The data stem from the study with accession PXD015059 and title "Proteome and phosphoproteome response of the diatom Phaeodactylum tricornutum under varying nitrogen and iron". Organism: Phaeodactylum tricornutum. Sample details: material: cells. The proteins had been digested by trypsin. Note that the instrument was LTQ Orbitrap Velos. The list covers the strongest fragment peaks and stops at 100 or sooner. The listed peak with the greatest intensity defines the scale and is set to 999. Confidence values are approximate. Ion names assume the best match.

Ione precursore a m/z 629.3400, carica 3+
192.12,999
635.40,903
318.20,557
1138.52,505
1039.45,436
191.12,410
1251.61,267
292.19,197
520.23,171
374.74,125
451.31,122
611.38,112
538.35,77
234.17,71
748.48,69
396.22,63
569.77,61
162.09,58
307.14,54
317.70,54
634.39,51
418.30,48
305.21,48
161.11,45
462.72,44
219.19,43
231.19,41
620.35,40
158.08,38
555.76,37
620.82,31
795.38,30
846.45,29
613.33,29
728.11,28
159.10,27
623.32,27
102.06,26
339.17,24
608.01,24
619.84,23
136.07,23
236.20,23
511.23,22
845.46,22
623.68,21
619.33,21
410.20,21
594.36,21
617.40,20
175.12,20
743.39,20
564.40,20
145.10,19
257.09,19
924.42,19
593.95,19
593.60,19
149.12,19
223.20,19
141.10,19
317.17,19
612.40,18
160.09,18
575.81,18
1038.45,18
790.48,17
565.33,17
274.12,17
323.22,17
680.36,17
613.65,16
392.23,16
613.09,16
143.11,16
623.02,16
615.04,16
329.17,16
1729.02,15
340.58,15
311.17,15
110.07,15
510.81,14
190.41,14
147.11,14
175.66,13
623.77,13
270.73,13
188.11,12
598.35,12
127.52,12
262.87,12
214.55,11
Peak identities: y1 451.31, y2 538.35, y3 635.40, y3(2+) 318.20, y4 748.48, y4(2+) 374.74, b1 418.30, b2 565.33, b3 680.36, b4 795.38, b5 924.42, b6 1039.45, b7 1138.52, b8 1251.61, y3-H2O 617.40, immonium E 102.06, whole tag 305.21
Match: (+304.21)-LM(+15.99)DDEDVLPSK(+304.21) (confidence 0.99)
Modifications: an iTRAQ 8-plex tag on the N-terminus, oxidation on M2 and an iTRAQ 8-plex tag on K11 | Formula: C67[13C]14H136N18[15N]2O28S | Bond coverage: 10 of 10 | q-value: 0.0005 | Taxon: Phaeodactylum tricornutum | Measured neutral mass: 1884.998 Da